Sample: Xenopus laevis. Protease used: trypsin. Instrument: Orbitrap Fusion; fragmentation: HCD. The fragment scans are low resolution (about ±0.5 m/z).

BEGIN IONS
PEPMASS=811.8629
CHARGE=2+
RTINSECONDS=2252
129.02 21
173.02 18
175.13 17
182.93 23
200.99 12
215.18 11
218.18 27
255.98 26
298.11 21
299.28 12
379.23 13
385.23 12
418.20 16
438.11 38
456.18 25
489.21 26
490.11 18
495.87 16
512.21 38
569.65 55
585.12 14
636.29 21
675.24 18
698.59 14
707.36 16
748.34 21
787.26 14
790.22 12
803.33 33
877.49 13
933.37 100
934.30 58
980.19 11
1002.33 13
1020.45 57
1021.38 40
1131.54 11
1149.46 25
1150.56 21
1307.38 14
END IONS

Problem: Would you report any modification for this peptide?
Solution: No, none.

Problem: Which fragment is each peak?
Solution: 129.02: y1-18, 173.02: a2, 182.93: b2-18, 200.99: b2, 218.18: y2, 298.11: b3-18, 418.20: y4, 456.18: b5-18, 489.21: y5, 585.12: b6-18, 636.29: y6, 707.36: y7, 787.26: b8, 933.37: y9, 934.30: y9 M+1, 1020.45: y10, 1021.38: y10 M+1, 1131.54: y11-18, 1149.46: y11, 1150.56: y11 M+1

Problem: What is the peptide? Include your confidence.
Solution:
1. EADGTESPEAFAAEAK - high, 99%

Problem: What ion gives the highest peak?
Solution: The ion observed at m/z 933.37 is y9. It represents the last 9 residues (PEAFAAEAK), charge 1+.